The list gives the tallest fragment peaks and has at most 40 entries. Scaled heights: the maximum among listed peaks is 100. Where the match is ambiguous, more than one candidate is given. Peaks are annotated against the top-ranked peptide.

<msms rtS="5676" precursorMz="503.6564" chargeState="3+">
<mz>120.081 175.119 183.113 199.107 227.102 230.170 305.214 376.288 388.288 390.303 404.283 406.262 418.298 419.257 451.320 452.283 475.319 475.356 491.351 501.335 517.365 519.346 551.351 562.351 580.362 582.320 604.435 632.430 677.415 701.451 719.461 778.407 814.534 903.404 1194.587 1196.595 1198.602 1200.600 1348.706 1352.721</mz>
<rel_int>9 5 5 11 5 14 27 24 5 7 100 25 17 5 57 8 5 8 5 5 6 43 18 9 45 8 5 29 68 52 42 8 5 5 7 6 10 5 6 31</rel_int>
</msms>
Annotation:
ion	m/z
y1+ +K[TMTpro]	451.32
y2+ +E	580.36
y3+ +P	677.42
b1+ +[TMTpro]-T	406.26
b2+ +L	519.35
b3+ +L	632.43
b4+ +S	719.46
y2-H2O+	562.35
b2-H2O+	501.34
b4-H2O+	701.45
b5-H2O+	814.53
a2+	491.35
a3+	604.44
int. PE-CO	199.11
int. PE	227.10
whole tag	305.21
Candidate sequences:
#1 [TMTpro]-TLLSLPEK[TMTpro] [99%]
Modifications: a TMTpro tag on the N-terminus and a TMTpro tag on K8 | Elemental formula: C57[13C]14H123N11[15N]4O19 | Calculated mass: 1507.9471 Da | Mass error: +0.2 ppm | Share of listed intensity explained: 57% | Backbone bonds with an ion: 7 of 7 | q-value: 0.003 | Protein match: Cell cycle and apoptosis regulator protein 2 (Ccar2, Q8VDP4) | Residues: 558-565 | Protein's organism: Mus musculus | Order not fixed by the main ion series: none

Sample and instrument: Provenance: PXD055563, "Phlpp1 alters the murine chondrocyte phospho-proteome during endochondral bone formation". Material from Mus musculus was analysed. Sample conditions: material: chondrocytes; extract: total protein (unenriched); fraction: 05. The sample was digested using trypsin. Analysis was carried out on Orbitrap Fusion Lumos.